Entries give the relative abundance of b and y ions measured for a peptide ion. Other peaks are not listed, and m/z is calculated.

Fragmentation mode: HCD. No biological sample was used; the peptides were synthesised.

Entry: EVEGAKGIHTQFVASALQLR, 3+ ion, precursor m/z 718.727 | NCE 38
[175.119, 83] "y1"
[229.118, 38] "b2"
[288.203, 9] "y2"
[416.262, 11] "y3"
[511.767, 6] "b10(2+)"
[529.346, 10] "y4"
[575.796, 13] "b11(2+)"
[600.383, 16] "y5"
[649.330, 8] "b12(2+)"
[685.881, 12] "y12(2+)"
[687.415, 55] "y6"
[758.452, 100] "y7"
[784.420, 9] "b8"
[857.520, 50] "y8"
[899.010, 9] "y17(2+)"
[921.479, 12] "b9"
[963.531, 8] "y18(2+)"
[1004.589, 52] "y9"
[1132.647, 30] "y10"
[1233.695, 22] "y11"
[1370.754, 21] "y12"

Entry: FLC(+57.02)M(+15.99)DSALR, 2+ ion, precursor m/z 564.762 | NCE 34
[175.119, 33] "y1"
[261.160, 26] "b2"
[288.203, 11] "y2"
[354.671, 1] "y6(2+)"
[359.240, 15] "y3"
[421.190, 13] "b3"
[434.686, 70] "y7(2+)"
[446.272, 66] "y4"
[491.228, 11] "y8(2+)"
[561.299, 72] "y5"
[683.253, 1] "b5"
[708.334, 51] "y6"
[868.365, 100] "y7"
[981.449, 13] "y8"

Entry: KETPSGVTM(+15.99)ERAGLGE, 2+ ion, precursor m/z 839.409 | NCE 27
[148.060, 4] "y1"
[205.082, 4] "y2"
[258.145, 21] "b2"
[359.193, 100] "b3"
[456.245, 3] "b4"
[543.277, 9] "b5"
[600.299, 4] "b6"
[602.326, 12] "y6"
[611.790, 4] "y12(2+)"
[616.801, 5] "b11(2+)"
[652.319, 5] "b12(2+)"
[660.317, 60] "y13(2+)"
[680.830, 3] "b13(2+)"
[699.367, 18] "b7"
[710.840, 70] "y14(2+)"
[731.368, 7] "y7"
[737.372, 21] "b14(2+)"
[765.883, 18] "b15(2+)"
[775.362, 11] "y15(2+)"
[800.415, 6] "b8"
[878.404, 7] "y8"
[979.451, 37] "y9"
[1076.493, 3] "b10"
[1078.520, 6] "y10"
[1135.541, 17] "y11"
[1222.573, 10] "y12"
[1319.626, 69] "y13"
[1420.674, 12] "y14"

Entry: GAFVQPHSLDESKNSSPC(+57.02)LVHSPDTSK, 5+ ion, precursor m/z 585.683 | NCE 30
[129.066, 27] "b2"
[147.113, 9] "y1"
[234.145, 7] "y2"
[276.134, 13] "b3"
[335.193, 23] "y3"
[375.203, 18] "b4"
[386.185, 17] "y7(2+)"
[414.205, 1] "y11(3+)"
[435.719, 3] "y8(2+)"
[450.219, 1] "y4"
[492.261, 1] "y9(2+)"
[547.272, 24] "y5"
[552.939, 4] "y15(3+)"
[572.277, 3] "y10(2+)"
[581.949, 10] "y16(3+)"
[620.803, 31] "y11(2+)"
[624.963, 5] "y17(3+)"
[634.304, 100] "y6"
[634.799, 21] "b12(2+)"
[663.306, 18] "y18(3+)"
[664.319, 12] "y12(2+)"
[707.835, 11] "y13(2+)"
[730.011, 13] "y20(3+)"
[764.367, 3] "b21(3+)"
[764.857, 24] "y14(2+)"
[771.363, 32] "y7"
[775.697, 20] "y21(3+)"
[808.048, 67] "y22(3+)"
[828.904, 1] "y15(2+)"
[850.734, 1] "y23(3+)"
[870.432, 10] "y8"
[872.420, 5] "y16(2+)"
[983.516, 5] "y9"
[994.455, 5] "y18(2+)"
[1050.997, 2] "y19(2+)"
[1094.513, 13] "y20(2+)"
[1240.599, 8] "y11"
[1414.663, 1] "y13"

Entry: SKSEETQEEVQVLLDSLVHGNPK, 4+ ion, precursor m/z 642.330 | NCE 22
[216.134, 7] "b2"
[395.682, 10] "b7(2+)"
[460.204, 9] "b8(2+)"
[473.937, 14] "y13(3+)"
[483.754, 15] "y9(2+)"
[506.959, 20] "y14(3+)"
[524.725, 37] "b9(2+)"
[540.296, 22] "y10(2+)"
[552.289, 5] "y5"
[561.251, 7] "b5"
[574.259, 20] "b10(2+)"
[596.838, 91] "y11(2+)"
[635.674, 6] "y17(3+)"
[638.289, 34] "b11(2+)"
[646.372, 72] "y12(2+)"
[669.357, 7] "y18(3+)"
[687.823, 22] "b12(2+)"
[710.401, 100] "y13(2+)"
[744.365, 11] "b13(2+)"
[759.936, 38] "y14(2+)"
[824.457, 13] "y15(2+)"
[888.978, 15] "y16(2+)"
[919.400, 6] "b8"
[1048.443, 29] "b9"
[1147.511, 9] "b10"

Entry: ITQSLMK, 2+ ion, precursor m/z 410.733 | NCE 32
[147.113, 24] "y1"
[215.139, 15] "b2"
[278.153, 36] "y2"
[303.668, 1] "y5(2+)"
[343.198, 1] "b3"
[354.191, 2] "y6(2+)"
[391.237, 17] "y3"
[430.230, 13] "b4"
[478.269, 41] "y4"
[606.328, 30] "y5"
[707.376, 100] "y6"

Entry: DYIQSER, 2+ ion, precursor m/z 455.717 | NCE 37
[175.119, 47] "y1"
[279.098, 26] "b2"
[304.162, 7] "y2"
[391.194, 48] "y3"
[519.252, 100] "y4"
[632.336, 96] "y5"
[795.400, 1] "y6"

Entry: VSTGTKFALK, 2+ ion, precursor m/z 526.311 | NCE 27
[147.113, 25] "y1"
[187.108, 24] "b2"
[260.197, 6] "y2"
[288.155, 1] "b3"
[331.234, 3] "y3"
[345.177, 1] "b4"
[354.226, 1] "y6(2+)"
[382.737, 5] "y7(2+)"
[396.716, 1] "b8(2+)"
[433.261, 69] "y8(2+)"
[446.225, 1] "b5"
[453.258, 1] "b9(2+)"
[476.777, 100] "y9(2+)"
[478.302, 6] "y4"
[574.320, 1] "b6"
[707.445, 4] "y6"
[721.388, 1] "b7"
[764.466, 15] "y7"
[792.425, 5] "b8"
[865.514, 23] "y8"
[905.509, 8] "b9"
[952.546, 13] "y9"

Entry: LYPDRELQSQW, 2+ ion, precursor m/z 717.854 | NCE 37
[205.097, 28] "y1"
[277.155, 10] "b2"
[333.156, 4] "y2"
[420.188, 2] "y3"
[548.246, 1] "y4"
[645.336, 5] "b5"
[774.378, 11] "b6"
[790.373, 1] "y6"
[887.462, 7] "b7"
[946.474, 16] "y7"
[1015.521, 13] "b8"
[1061.501, 6] "y8"
[1102.553, 5] "b9"
[1158.554, 100] "y9"
[1230.611, 6] "b10"
[1321.617, 2] "y10"

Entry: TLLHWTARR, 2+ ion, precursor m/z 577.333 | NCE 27
[175.119, 100] "y1"
[215.139, 31] "b2"
[413.725, 54] "y6(2+)"
[465.282, 15] "b4"
[470.267, 44] "y7(2+)"
[503.305, 9] "y4"
[651.361, 11] "b5"
[689.384, 31] "y5"
[826.443, 15] "y6"
[979.547, 58] "b8"

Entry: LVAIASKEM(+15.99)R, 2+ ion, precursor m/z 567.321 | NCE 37
[175.119, 21] "y1"
[213.160, 100] "b2"
[284.197, 80] "b3"
[322.154, 14] "y2"
[333.666, 7] "y5(2+)"
[369.184, 22] "y6(2+)"
[397.281, 3] "b4"
[425.726, 14] "y7(2+)"
[451.197, 8] "y3"
[461.245, 25] "y8(2+)"
[510.779, 5] "y9(2+)"
[579.292, 10] "y4"
[666.324, 34] "y5"
[737.361, 67] "y6"
[850.445, 19] "y7"
[921.482, 42] "y8"
[1020.551, 2] "y9"

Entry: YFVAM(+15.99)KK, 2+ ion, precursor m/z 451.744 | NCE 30
[147.113, 29] "y1"
[247.144, 3] "y4(2+)"
[275.208, 15] "y2"
[311.139, 37] "b2"
[370.212, 6] "y6(2+)"
[410.207, 3] "b3"
[422.243, 6] "y3"
[493.280, 44] "y4"
[592.349, 100] "y5"
[739.417, 42] "y6"